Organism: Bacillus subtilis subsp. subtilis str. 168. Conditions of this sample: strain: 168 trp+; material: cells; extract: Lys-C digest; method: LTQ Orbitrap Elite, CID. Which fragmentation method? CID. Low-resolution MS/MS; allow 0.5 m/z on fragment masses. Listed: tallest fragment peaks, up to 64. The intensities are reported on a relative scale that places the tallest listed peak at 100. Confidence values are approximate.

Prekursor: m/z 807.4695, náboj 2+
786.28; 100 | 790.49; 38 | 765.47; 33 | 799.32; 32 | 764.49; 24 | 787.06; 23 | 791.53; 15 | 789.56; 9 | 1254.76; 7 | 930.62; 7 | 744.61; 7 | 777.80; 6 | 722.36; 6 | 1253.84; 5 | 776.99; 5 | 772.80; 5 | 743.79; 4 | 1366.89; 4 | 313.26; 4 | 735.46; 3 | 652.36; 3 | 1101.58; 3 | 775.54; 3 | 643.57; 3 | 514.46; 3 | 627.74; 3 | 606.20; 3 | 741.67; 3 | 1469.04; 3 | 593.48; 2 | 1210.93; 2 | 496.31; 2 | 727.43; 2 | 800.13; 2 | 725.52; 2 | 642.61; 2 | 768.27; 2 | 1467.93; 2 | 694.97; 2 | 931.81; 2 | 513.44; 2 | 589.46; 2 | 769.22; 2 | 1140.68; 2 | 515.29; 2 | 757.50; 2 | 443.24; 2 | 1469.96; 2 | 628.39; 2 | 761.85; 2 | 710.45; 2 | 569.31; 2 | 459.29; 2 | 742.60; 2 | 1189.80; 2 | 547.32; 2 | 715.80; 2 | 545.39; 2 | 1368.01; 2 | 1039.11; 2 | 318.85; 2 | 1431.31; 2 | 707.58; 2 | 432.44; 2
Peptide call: AIQLSK[Carbamyl]GQRIDLTK
ID confidence: very weak
Neutral mass: 1612.924 Da
Identified fragments:
786.28; 100 (?) | 790.49; 38 (?) | 765.47; 33 (?) | 799.32; 32 (?) | 764.49; 24 (?) | 787.06; 23 (?) | 791.53; 15 (?) | 789.56; 9 (?) | 1254.76; 7 (?) | 930.62; 7 (y8) | 744.61; 7 (?) | 777.80; 6 (?) | 722.36; 6 (?) | 1253.84; 5 (b11) | 776.99; 5 (?) | 772.80; 5 (?) | 743.79; 4 (?) | 1366.89; 4 (b12) | 313.26; 4 (b3) | 735.46; 3 (?) | 652.36; 3 (?) | 1101.58; 3 (y9) | 775.54; 3 (?) | 643.57; 3 (?) | 514.46; 3 (?) | 627.74; 3 (?) | 606.20; 3 (?) | 741.67; 3 (?) | 1469.04; 3 (?) | 593.48; 2 (?) | 1210.93; 2 (?) | 496.31; 2 (b5-NH3) | 727.43; 2 (y6-H2O) | 800.13; 2 (?) | 725.52; 2 (?) | 642.61; 2 (?) | 768.27; 2 (?) | 1467.93; 2 (b13) | 694.97; 2 (?) | 931.81; 2 (y8 13C) | 513.44; 2 (b5) | 589.46; 2 (y5) | 769.22; 2 (?) | 1140.68; 2 (?) | 515.29; 2 (?) | 757.50; 2 (?) | 443.24; 2 (?) | 1469.96; 2 (?) | 628.39; 2 (?) | 761.85; 2 (?) | 710.45; 2 (?) | 569.31; 2 (?) | 459.29; 2 (?) | 742.60; 2 (?) | 1189.80; 2 (?) | 547.32; 2 (?) | 715.80; 2 (?) | 545.39; 2 (?) | 1368.01; 2 (b12 13C) | 1039.11; 2 (?) | 318.85; 2 (?) | 1431.31; 2 (?) | 707.58; 2 (?) | 432.44; 2 (?)